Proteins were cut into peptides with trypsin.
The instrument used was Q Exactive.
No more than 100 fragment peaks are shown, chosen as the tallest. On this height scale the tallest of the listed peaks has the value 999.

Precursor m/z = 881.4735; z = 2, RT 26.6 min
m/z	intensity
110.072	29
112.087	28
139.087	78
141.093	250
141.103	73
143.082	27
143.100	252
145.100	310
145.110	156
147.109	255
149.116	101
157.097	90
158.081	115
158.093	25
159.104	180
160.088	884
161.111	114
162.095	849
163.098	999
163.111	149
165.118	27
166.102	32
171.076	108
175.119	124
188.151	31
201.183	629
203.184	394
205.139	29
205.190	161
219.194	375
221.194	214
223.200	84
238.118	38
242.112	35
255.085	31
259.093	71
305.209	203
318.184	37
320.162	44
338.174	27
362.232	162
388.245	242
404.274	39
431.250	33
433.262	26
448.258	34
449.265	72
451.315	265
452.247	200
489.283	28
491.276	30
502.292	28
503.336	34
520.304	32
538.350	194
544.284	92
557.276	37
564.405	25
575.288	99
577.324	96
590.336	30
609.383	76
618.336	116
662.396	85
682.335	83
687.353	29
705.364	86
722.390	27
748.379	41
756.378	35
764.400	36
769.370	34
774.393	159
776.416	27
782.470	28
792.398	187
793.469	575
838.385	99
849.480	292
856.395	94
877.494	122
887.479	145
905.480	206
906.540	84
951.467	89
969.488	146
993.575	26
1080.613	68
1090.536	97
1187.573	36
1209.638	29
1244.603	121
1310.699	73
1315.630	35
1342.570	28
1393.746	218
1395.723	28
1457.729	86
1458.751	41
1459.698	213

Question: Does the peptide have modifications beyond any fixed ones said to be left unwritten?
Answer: Modified: yes (an iTRAQ 8-plex tag on the N-terminus, oxidation on M1 and an iTRAQ 8-plex tag on K11).

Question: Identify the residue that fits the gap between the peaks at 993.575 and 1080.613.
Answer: For a gap of 87.038, the match is serine (S), with residue mass 87.032.

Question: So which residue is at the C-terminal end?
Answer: Residue: lysine (K).

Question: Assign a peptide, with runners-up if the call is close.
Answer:
1) [+304.2054]-M[+15.9949]TESSLPSASK[+304.2054], probability 0.99

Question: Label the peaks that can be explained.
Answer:
- 451.315: y1 +K[+304.2054]
- 538.350: y2 +S
- 609.383: y3 +A
- 793.469: y5 +PS
- 906.540: y6 +L
- 993.575: y7 +S
- 1080.613: y8 +S
- 1209.638: y9 +E
- 1310.699: y10 +T
- 452.247: b1 +[+304.2054]-M[+15.9949]
- 682.335: b3 +TE
- 769.370: b4 +S
- 856.395: b5 +S
- 969.488: b6 +L
- 618.336: b3-CH4SO
- 705.364: b4-CH4SO
- 792.398: b5-CH4SO
- 838.385: b5-H2O
- 905.480: b6-CH4SO
- 951.467: b6-H2O
- 849.480: prec-CH4SO 2+
- 305.209: intact tag

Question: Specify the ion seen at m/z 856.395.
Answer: The peak at m/z 856.395 belongs to b5, i.e. the first 5 residues (MTESS), charge 1+.

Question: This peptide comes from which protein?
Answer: Myosin-11 (MYH11, P35749), residues 634 to 644.

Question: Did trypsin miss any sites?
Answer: Zero.